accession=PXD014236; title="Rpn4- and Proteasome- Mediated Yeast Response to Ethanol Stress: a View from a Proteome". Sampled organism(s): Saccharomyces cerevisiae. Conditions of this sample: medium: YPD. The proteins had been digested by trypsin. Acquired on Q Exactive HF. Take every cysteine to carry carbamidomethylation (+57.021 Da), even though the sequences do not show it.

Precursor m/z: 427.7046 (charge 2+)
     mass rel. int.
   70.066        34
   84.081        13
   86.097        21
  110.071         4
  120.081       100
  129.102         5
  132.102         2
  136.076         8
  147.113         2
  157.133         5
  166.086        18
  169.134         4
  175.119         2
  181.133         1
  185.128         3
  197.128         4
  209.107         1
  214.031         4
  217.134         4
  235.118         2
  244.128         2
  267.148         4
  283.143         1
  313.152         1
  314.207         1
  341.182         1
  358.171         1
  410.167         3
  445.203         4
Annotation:
* 166.086 = y_1
* 313.152 = y_2
* 244.128 = b_2
* 358.171 = b_3
* 445.203 = b_4
* 70.066 = Imm-P
* 84.081 = Imm-K-NH3
* 120.081 = Imm-F
Putative IDs:
1. KDNSPFF	0.80